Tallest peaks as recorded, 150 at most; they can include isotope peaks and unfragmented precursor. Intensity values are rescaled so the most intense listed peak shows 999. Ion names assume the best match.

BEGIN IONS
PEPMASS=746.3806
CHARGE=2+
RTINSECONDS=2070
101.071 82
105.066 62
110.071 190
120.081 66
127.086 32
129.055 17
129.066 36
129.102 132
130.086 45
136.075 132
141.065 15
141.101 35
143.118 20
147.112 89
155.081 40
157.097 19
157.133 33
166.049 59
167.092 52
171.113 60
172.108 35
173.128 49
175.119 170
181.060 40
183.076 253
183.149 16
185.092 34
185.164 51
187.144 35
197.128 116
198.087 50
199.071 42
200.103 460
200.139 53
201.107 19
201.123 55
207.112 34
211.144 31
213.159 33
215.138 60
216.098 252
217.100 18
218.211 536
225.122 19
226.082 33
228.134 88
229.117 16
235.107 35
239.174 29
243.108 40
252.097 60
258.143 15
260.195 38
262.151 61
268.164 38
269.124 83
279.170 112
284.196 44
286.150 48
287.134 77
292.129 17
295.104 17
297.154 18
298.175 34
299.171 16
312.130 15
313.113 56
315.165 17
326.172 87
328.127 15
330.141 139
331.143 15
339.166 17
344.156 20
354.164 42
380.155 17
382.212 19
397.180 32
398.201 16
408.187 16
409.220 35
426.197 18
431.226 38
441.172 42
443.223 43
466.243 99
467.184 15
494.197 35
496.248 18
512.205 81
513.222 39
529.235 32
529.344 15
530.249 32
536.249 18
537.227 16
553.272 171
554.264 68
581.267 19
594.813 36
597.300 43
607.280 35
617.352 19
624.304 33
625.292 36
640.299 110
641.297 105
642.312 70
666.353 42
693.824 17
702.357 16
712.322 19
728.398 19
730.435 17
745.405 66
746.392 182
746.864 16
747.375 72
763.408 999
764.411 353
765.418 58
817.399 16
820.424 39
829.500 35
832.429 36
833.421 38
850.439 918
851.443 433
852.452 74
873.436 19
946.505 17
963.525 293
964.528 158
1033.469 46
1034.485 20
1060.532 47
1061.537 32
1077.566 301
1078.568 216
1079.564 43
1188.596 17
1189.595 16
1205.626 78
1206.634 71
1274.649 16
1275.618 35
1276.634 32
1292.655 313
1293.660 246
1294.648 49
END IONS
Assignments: 763.408 = y7, 850.439 = y8, 200.103 = b2, 851.443 = y8 isotope, 764.411 = y7 isotope, 1292.655 = y12, 1077.566 = y10, 963.525 = y9, 183.076 = b2-NH3, 216.098 = internal QS, 1293.660 = y12 isotope, 1078.568 = y10 isotope, 553.272 = y5, 175.119 = y1, 964.528 = y9 isotope, 330.141 = internal SQN, 466.243 = y4, 228.134 = internal NL, 269.124 = b3-H2O, 101.071 = imm. Q, 512.205 = b5-NH3, 1205.626 = y11, 287.134 = b3, 852.452 = y8 2nd isotope, 1206.634 = y11 isotope, 120.081 = imm. F, 262.151 = y2, 765.418 = y7 2nd isotope, 201.123 = internal LS, 200.139 = internal NL-CO, 198.087 = internal QS-H2O, 173.128 = internal LS-CO, 1060.532 = y10-NH3, 443.223 = internal SQNL, 1079.564 = y10 2nd isotope, 666.353 = y6, 243.108 = internal QN, 833.421 = y8-NH3, 625.292 = b6-NH3, 832.429 = y8-H2O, 409.220 = y3, 172.108 = a2, 235.107 = internal FS, 207.112 = internal FS-CO, 185.092 = internal SP, 298.175 = internal LSP, 624.304 = b6-H2O, 397.180 = b4-H2O, 1061.537 = y10-NH3 isotope, 529.235 = b5, 211.144 = internal PL, 344.156 = internal QSQ, 201.107 = b2 isotope, 382.212 = y7++, 157.097 = internal SP-CO, 712.322 = b7-NH3, 217.100 = internal QS isotope, 536.249 = y5-NH3, 297.154 = internal NLS-H2O, 315.165 = internal NLS, 292.129 = internal SGF, 1188.596 = y11-NH3, 946.505 = y9-NH3, 1189.595 = y11-NH3 isotope, 1274.649 = y12-H2O, 183.149 = internal PL-CO, 312.130 = internal SQN-H2O, 258.143 = internal LSG, 331.143 = internal SQN isotope
Proposed sequence: AQSQNLSPLSGFSR (0.99)
PTMs: none
Error: -0.7 ppm
Matched intensity: 65%
Taxon: Homo sapiens
Measured neutral mass: 1490.747 Da

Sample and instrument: Organism of origin: Homo sapiens. Fragment ions were generated by HCD.